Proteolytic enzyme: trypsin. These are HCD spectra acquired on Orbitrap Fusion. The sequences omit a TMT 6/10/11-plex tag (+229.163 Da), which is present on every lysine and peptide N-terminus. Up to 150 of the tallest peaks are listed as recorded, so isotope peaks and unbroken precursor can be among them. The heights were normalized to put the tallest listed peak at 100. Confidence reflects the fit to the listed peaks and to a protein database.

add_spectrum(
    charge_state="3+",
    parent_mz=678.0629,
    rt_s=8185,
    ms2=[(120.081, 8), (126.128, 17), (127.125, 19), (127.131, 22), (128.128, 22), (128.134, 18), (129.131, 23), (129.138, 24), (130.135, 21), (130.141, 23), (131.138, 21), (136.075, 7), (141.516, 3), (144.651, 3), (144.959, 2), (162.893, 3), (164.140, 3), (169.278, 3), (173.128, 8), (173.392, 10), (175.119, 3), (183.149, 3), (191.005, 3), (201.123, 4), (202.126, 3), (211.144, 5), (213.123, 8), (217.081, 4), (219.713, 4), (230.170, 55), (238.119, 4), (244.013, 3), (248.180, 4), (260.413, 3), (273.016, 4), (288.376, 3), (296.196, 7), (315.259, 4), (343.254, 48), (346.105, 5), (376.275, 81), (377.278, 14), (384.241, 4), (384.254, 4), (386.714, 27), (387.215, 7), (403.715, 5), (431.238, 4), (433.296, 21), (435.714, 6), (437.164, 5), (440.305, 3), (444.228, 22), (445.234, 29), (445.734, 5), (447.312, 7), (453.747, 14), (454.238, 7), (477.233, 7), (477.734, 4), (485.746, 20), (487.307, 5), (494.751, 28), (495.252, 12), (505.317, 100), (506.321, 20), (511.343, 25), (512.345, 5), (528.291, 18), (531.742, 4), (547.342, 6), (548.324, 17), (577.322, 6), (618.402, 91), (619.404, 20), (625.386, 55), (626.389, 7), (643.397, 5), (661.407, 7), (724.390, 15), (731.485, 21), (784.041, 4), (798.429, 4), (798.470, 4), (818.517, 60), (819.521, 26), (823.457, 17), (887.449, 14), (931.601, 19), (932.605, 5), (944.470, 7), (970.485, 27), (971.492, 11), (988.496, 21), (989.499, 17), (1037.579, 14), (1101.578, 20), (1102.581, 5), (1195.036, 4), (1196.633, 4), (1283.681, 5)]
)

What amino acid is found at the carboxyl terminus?
Residue: lysine (K).

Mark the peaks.
ion	m/z
y1	376.275
y2	505.317
y3	618.402
y4	731.485
y5	818.517
y6	931.601
b1	343.254
b2	440.305
b3	511.343
b4	625.386
b6	887.449
b7	988.496
b8	1101.578
y2-H2O	487.307
b7-H2O	970.485
b8-CH4SO	1037.579
b10-H2O	1283.681
a1	315.259
int IS-CO	173.128
int IS	201.123
int DT	217.081
intact tag	230.170
tag reporter	126.128
tag reporter	127.125
tag reporter	127.131
tag reporter	128.128
tag reporter	128.134
tag reporter	129.131
tag reporter	129.138
tag reporter	130.135
tag reporter	130.141
tag reporter	131.138
y1 iso1	377.278
y2 iso1	506.321
b3 iso1	512.345
y3 iso1	619.404
b4 iso1	626.389
y5 iso1	819.521
y6 iso1	932.605
b7-H2O iso1	971.492
b7 iso1	989.499
b8 iso1	1102.581

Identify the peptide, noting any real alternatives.
LPANM[Oxidation]DTLISLIEK
Assignment confidence: 0.99

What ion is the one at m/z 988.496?
The identity of the m/z 988.496 peak is b7: the first 7 residues (LPANMDT), charge 1+.

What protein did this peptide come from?
RE31380p (CG9380, Q6NP37), residues 81 to 94 (shared; other genes: 1).

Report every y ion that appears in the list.
y1, y2, y3, y4, y5 and y6.